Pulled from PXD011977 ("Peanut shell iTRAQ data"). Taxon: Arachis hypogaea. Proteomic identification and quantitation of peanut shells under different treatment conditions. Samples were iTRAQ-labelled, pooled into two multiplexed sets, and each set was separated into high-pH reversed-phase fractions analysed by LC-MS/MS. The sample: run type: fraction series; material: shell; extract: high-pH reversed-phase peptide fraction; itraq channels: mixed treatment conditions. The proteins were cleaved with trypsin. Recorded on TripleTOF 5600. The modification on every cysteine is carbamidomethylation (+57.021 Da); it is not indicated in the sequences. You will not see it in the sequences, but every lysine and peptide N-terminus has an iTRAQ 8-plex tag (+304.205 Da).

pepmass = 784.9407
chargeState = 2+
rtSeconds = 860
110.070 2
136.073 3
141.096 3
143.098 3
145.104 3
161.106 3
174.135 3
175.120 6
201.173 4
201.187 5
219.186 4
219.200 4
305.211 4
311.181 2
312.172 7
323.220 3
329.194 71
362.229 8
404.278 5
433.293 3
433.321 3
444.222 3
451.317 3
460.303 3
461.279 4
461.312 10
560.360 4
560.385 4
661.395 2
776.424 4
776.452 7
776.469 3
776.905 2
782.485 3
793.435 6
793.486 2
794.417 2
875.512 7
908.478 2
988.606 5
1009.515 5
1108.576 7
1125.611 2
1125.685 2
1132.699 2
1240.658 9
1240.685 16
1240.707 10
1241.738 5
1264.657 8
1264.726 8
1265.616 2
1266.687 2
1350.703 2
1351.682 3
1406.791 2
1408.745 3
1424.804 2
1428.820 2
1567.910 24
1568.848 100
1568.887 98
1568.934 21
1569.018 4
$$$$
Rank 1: GVVTDVIHDPGR
Posterior probability: 0.99
PTMs: only the fixed ones
Formula: C61[13C]7H113N20[15N]O21
Error: +2.8 ppm
Intensity explained: 47%
Cleavages seen: 9 of 11
Source protein: Uncharacterized protein (Ahy_A02g006443, A0A445ALA3)
Taxon: Arachis hypogaea
Measured neutral mass: 1567.867 Da
Residues the ladder does not order: T4-D5, P10-G11
Interpreted peaks: 175.120 is y1, 329.194 is y3, 444.222 is y4, 793.435 is y7, 1009.515 is y9, 1108.576 is y10, 362.229 is b1, 461.312 is b2, 776.452 is b5, 875.512 is b6, 988.606 is b7, 1240.685 is b9, 312.172 is y3-NH3, 776.424 is parent-NH3++, 1568.887 is parent, 110.070 is immonium H